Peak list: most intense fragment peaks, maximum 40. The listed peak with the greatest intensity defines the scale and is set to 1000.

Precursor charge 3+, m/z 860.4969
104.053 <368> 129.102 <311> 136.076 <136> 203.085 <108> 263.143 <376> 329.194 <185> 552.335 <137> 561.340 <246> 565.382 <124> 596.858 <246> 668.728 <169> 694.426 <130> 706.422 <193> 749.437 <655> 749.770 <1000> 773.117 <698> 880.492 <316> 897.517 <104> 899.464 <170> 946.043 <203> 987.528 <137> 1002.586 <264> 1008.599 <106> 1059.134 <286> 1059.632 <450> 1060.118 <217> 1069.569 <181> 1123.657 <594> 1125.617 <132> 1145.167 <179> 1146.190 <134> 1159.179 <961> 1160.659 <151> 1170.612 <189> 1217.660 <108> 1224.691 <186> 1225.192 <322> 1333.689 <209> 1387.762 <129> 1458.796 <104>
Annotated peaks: y2 +MI at 263.143; y11 at 1217.660; y13 +GI at 1387.762; y14 +A at 1458.796; b5 at 565.382; b6 +E at 694.426; b8 +GE at 880.492; b10++ +KL at 561.340; b11++ +A at 596.858; b18++ at 946.043; b19++ +L at 1002.586; b20++ +I at 1059.134; b21++ +E at 1123.657; b22++ +A at 1159.179; b23++ +M at 1224.691; b10-H2O++ at 552.335; AM internal at 203.085; immonium M at 104.053; b20++ isotope at 1059.632; b23++ isotope at 1225.192
Likeliest peptide: RLPVVEGEKLAGIVTRGDLIEAMI (firm)
Elemental formula: C114H199N31O34S
Mass error: +6.7 ppm
Bonds covered: 12 of 23
From protein: CBS domain-containing protein (MMP0278, Q6M0J2)
Position in protein: 130-153
Organism: Methanococcus maripaludis
Measured neutral mass: 2578.469 Da
Order not fixed by the main ion series: R1-V5, G7-E8, K9-L10, G12-I13, V14-D18

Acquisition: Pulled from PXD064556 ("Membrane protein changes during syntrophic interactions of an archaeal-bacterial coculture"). Species listed for the study: Nitratidesulfovibrio vulgaris str. Hildenborough and Methanococcus maripaludis S2. Recorded for this sample: treatment: monoculture; material: whole cells; medium: CCMA medium, anaerobic, 37 °C; time: stationary phase. The peptides result from digestion with trypsin. Fragment spectra were generated by HCD and measured on Orbitrap Exploris 480.